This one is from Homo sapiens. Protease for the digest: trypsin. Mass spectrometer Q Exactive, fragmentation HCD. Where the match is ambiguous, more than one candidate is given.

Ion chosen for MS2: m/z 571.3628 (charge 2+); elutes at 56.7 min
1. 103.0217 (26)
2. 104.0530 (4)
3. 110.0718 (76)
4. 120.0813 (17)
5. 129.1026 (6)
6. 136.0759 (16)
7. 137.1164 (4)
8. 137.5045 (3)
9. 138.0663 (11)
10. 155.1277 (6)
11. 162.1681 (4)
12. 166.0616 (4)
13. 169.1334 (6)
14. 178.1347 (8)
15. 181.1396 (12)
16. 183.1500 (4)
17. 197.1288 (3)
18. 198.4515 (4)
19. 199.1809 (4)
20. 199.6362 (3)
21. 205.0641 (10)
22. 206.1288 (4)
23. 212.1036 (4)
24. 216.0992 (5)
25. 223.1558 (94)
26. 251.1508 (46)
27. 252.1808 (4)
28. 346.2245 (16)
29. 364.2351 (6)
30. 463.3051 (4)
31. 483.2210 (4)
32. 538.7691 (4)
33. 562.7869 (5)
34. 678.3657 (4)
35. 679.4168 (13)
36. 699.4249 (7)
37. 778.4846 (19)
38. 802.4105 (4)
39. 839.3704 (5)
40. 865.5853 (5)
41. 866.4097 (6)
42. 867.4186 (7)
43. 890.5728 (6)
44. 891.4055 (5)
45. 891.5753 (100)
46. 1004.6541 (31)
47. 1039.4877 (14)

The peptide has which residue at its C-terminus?
It is arginine (R).

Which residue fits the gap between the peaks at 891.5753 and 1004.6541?
A gap of 113.0788 fits leucine or isoleucine (L/I), residue mass 113.0841.

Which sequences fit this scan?
HILVSQGLIR(+6.02)
Confidence: 99%

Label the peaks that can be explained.
110.07 is imm(H) | 181.14 is y_1 | 216.10 is int SQ | 223.16 is a_2 | 251.15 is b_2 | 346.22 is b_3-H2O | 364.24 is b_3 | 463.31 is b_4 | 679.42 is y_6 | 778.48 is y_7 | 891.58 is y_8 | 1004.65 is y_9

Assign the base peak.
The signal at m/z 891.5753 corresponds to y_8, namely the last 8 residues (LVSQGLIR), charge 1+.

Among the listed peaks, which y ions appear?
y1, y6, y7, y8 and y9.